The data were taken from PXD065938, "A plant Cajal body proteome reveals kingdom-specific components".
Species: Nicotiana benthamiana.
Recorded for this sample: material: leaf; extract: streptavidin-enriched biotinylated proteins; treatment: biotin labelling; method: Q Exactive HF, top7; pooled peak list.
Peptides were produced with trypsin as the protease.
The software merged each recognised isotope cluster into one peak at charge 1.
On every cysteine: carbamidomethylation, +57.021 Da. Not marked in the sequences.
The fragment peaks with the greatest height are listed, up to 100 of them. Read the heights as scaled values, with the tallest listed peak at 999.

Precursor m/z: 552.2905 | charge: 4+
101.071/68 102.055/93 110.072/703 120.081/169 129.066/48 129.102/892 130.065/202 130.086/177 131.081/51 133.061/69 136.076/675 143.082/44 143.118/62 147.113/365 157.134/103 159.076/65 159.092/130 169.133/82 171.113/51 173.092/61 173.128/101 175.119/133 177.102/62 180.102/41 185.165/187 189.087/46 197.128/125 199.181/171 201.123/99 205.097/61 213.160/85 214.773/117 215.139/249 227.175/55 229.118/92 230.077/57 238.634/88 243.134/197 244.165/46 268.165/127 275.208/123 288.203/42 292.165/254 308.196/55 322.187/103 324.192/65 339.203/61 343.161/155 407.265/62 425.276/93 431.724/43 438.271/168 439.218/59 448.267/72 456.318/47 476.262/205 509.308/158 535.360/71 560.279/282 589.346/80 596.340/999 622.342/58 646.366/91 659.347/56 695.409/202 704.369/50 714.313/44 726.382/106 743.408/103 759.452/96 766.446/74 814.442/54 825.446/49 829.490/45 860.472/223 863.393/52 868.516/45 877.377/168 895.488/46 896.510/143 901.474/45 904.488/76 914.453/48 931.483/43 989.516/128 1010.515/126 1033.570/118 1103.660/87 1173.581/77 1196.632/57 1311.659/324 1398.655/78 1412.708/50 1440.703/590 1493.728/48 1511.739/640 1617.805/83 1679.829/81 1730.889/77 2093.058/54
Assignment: [Delta:H(2)C(2)]-LGAAHLGLHHYDEAVSAYKK
Certainty: very likely, 90%
Other possibilities: nothing close
Modified residues: an acetaldehyde adduct on the N-terminus
Theoretical neutral mass: 2205.1331 Da
Mass error: -0.1 ppm
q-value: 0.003
Observed mass: 2205.133 Da
Residues the ladder does not order: L1-G2
Peak identities:
- 101.071: internal GA-CO
- 102.055: imm(E)
- 110.072: imm(H)
- 129.066: internal GA
- 129.102: y1-H2O
- 130.086: y1-NH3
- 131.081: internal SA-CO
- 136.076: imm(Y)
- 143.082: internal AA
- 143.118: internal LG-CO
- 147.113: y1
- 159.076: internal SA
- 169.133: a2
- 171.113: internal LG
- 197.128: b2
- 238.634: b5²⁺
- 268.165: b3
- 275.208: y2
- 292.165: internal YK
- 322.187: internal AHL
- 339.203: b4
- 438.271: y3
- 448.267: a5
- 476.262: b5
- 509.308: y4
- 589.346: b6
- 596.340: y5
- 646.366: b7
- 695.409: y6
- 759.452: b8
- 766.446: y7
- 868.516: a9
- 895.488: y8
- 896.510: b9
- 1010.515: y9
- 1033.570: b10
- 1173.581: y10
- 1196.632: b11
- 1311.659: b12
- 1412.708: a13
- 1440.703: b13
- 1493.728: b14-H2O
- 1511.739: b14
- 1617.805: y14
- 1679.829: b16-H2O
- 1730.889: y15